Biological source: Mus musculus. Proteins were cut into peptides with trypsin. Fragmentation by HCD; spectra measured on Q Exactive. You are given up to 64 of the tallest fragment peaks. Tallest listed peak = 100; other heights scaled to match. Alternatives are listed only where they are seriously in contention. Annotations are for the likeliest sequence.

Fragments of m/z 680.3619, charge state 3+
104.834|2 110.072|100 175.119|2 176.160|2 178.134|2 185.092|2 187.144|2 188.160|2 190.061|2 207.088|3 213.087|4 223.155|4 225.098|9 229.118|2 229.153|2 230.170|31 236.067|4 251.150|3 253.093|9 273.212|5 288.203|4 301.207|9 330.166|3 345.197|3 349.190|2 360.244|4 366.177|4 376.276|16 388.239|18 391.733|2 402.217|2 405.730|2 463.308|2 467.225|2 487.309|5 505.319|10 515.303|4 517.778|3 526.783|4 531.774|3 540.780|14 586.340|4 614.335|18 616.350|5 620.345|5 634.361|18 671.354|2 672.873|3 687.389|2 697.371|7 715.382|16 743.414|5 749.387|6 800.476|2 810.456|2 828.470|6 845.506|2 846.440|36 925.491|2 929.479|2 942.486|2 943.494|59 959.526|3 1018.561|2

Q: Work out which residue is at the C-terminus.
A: Lysine, symbol K.

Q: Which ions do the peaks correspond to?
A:
376.276 → y1
505.319 → y2
634.361 → y3
749.387 → y4
846.440 → y5
959.526 → y6
301.207 → b1
388.239 → b2
614.335 → b4
715.382 → b5
828.470 → b6
943.494 → b7
540.780 → b8(2+)
487.309 → y2-H2O
616.350 → y3-H2O
697.371 → b5-H2O
810.456 → b6-H2O
925.491 → b7-H2O
531.774 → b8-H2O(2+)
273.212 → a1
360.244 → a2
586.340 → a4
687.389 → a5
800.476 → a6
185.092 → int(SP)
213.087 → int(PD)
223.155 → int(HL-CO)
225.098 → int(DH-CO)
229.118 → int(LD)
251.150 → int(HL)
253.093 → int(DH)
330.166 → int(TLD)
366.177 → int(LDH)
467.225 → int(TLDH)
110.072 → imm. H
230.170 → whole tag

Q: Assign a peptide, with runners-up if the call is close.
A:
* [+229.1629]-ASPETLDHLPDEEK[+229.1629], probability 99%

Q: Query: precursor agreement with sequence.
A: Compared with the calculated m/z (680.3614), the error amounts to +0.7 ppm.

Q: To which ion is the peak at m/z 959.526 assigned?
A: m/z 959.526 corresponds to y6, i.e. the last 6 residues (LPDEEK), charge 1+.

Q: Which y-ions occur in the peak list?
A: y1, y2, y3, y4, y5 and y6.